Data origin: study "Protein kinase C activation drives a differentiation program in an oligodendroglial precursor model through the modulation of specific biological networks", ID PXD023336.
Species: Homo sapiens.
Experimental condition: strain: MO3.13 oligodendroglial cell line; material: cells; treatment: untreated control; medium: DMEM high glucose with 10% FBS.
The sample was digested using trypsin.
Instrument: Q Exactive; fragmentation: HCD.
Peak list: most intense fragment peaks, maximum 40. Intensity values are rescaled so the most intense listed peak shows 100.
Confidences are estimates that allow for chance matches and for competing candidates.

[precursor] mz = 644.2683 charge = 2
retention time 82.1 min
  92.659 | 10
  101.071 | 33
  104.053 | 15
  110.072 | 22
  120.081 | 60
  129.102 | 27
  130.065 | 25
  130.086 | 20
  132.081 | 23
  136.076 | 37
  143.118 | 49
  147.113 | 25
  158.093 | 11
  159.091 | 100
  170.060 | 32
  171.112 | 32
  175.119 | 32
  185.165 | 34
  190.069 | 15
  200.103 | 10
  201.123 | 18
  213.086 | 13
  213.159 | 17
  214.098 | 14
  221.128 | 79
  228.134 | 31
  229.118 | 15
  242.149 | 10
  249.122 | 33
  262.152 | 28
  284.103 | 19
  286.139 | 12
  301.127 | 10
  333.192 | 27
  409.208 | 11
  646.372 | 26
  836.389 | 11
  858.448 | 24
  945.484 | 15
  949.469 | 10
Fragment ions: imm. W 159.091, imm. Y 136.076, y2 333.192, y1-H2O 129.102, y1 147.113, y1-NH3 130.086, b2-NH3 284.103, imm. M 104.053, b2 301.127
Possible identities:
1) WNNYMMDWK [90%]
Formula: C59H78N14O15S2; Share of listed intensity explained: 27%; Bonds covered: 3 of 8; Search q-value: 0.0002; From protein: Cholinesterase (BCHE, P06276); Location: 578-586; Residues the ladder does not order: W1-N2, N3-D7